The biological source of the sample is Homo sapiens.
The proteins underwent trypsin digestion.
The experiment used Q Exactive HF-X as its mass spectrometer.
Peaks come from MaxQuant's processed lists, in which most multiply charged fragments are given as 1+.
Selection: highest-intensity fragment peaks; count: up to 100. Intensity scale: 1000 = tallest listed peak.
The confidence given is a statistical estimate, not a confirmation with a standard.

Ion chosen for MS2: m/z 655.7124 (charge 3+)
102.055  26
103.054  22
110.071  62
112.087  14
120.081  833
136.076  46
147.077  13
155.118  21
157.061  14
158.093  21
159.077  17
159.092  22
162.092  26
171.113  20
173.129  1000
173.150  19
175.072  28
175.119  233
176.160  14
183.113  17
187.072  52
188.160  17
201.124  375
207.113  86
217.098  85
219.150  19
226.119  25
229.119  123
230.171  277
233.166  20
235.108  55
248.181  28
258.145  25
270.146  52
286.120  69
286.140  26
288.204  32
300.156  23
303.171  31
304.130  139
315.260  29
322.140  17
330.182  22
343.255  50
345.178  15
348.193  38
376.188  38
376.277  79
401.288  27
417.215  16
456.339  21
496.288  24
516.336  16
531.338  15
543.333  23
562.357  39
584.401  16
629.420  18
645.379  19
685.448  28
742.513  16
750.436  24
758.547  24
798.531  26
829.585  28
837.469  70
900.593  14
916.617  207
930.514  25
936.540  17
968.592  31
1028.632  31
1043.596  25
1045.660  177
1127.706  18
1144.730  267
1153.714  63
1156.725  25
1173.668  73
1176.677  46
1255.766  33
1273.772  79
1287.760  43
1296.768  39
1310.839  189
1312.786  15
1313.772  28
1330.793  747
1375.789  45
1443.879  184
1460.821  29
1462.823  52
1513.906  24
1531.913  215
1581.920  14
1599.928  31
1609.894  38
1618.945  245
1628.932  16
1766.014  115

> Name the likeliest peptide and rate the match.
SLFSSIGEVESAK[+229.1629]LIR
Probability correct: 99%

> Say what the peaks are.
173.13 = a2 | 120.08 = immonium F | 1330.79 = y10 | 201.12 = b2 | 230.17 = intact tag | 1144.73 = y8 | 175.12 = y1 | 916.62 = y6 | 1443.88 = y11 | 1045.66 = y7 | 304.13 = int(FSS-H2O) | 229.12 = int(EV) | 207.11 = int(FS-CO) | 217.10 = int(FS-H2O) | 1273.77 = y9 | 235.11 = int(FS) | 187.07 = int(GE) | 348.19 = b3 | 1255.77 = y9-H2O | 288.20 = y2 | 1599.93 = y13-H2O | 1028.63 = y7-NH3 | 1313.77 = y10-NH3 | 175.07 = int(SS) | 829.59 = y5 | 401.29 = y3 | 102.06 = immonium E | 286.14 = int(GEV) | 258.15 = int(SIG) | 758.55 = y4 | 300.16 = int(IGE) | 330.18 = b3-H2O | 158.09 = y1-NH3 | 171.11 = int(IG) | 645.38 = int(ESAK[+229.1629]) | 1127.71 = y8-NH3 | 629.42 = int(SAK[+229.1629]L) | 159.08 = int(SA) | 183.11 = b2-H2O | 322.14 = int(FSS) | 516.34 = int(SAK[+229.1629]) | 417.22 = b4-H2O | 1312.79 = y10-H2O | 345.18 = int(SSIG) | 157.06 = int(SS-H2O) | 112.09 = immonium R-NH3 | 147.08 = int(SS-CO)

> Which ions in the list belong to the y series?
y1, y2, y3, y4, y5, y6, y7, y8, y9, y10 and y11.

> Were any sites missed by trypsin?
Missed cleavages: 1; C-terminal to K13.

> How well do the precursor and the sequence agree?
The mass error is +0.4 ppm, as the calculated m/z is 655.7121.